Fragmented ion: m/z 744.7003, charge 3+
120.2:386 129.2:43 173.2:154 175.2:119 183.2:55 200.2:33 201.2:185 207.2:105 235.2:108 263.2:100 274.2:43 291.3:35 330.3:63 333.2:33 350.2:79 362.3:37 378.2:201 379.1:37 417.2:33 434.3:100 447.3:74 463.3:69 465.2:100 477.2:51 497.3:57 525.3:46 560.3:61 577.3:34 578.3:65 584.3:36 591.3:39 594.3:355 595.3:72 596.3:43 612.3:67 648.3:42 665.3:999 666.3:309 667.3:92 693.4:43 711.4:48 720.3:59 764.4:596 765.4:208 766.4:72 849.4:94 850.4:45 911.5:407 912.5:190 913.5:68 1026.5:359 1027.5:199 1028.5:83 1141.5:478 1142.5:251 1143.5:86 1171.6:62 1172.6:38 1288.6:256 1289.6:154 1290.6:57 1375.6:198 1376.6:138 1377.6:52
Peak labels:
y1	175.2
y3	333.2
y9(2+)	525.3
y5	591.3
b6-18	693.4
b6	711.4
y6	720.3
y7	849.4
y7 13C	850.4
a8	911.5
Putative peptide: LLKEINDLEDSLEEEESAR (90%)
Mods: none
Molecular formula: C93H154N24O39
Theoretical neutral mass: 2231.0805 Da
Precursor error: -0.6 ppm
Intensity explained: 11%
Bonds covered: 7 of 18
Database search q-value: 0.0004
From protein: Uncharacterized protein (A0A913XA20)
Residues: 944-962
Organism: Exaiptasia diaphana
Precursor neutral mass: 2231.079 Da
Stretches of unproven order: L1-N6, D7-D10, S11-L12, S17-A18

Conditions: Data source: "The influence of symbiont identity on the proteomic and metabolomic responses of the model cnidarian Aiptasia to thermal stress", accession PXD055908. This sample is of Exaiptasia diaphana origin. Sample conditions: material: host tissue fraction (symbionts removed). Digestion: trypsin. MS instrument: Orbitrap Fusion Lumos | fragmentation: HCD. Low-resolution MS/MS; allow 0.5 m/z on fragment masses.